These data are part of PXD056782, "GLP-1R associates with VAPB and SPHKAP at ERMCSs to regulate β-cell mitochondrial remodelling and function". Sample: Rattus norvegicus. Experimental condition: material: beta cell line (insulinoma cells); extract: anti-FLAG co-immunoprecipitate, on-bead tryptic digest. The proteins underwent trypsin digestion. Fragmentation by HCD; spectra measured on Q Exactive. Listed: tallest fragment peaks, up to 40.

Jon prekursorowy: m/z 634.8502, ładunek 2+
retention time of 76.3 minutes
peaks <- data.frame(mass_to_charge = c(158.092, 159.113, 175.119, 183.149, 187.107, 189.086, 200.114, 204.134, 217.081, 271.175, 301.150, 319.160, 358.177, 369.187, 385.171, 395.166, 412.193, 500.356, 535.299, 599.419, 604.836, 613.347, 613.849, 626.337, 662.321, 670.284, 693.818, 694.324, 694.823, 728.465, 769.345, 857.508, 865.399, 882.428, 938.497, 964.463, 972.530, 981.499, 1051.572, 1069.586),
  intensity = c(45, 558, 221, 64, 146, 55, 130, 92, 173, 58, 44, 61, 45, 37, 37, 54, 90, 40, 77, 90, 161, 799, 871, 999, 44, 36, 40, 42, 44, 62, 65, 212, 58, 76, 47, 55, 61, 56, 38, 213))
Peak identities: y1 (175.12), y4 (500.36), y5 (599.42), y6 (728.47), y7 (857.51), y8 (972.53), y9 (1069.59), y9 2+ (535.30), b1 (200.11), b3 (412.19), b5 (670.28), b6 (769.35), b6 2+ (385.17), b7 (882.43), b8 (981.50), y1-NH3 (158.09), y2-NH3 (271.18), y9-H2O (1051.57), b3-NH3 (395.17), b7-NH3 (865.40), b8-NH3 (964.46), precursor-NH3 2+ (626.34)
ID: [+43.0058]-RPDEEVLVLR (0.85)
Molecular formula: C54H93N17O18; Calculated mass: 1267.6884 Da; Mass error: -2.0 ppm; Matched intensity: 45%; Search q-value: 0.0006; Neutral mass: 1267.686 Da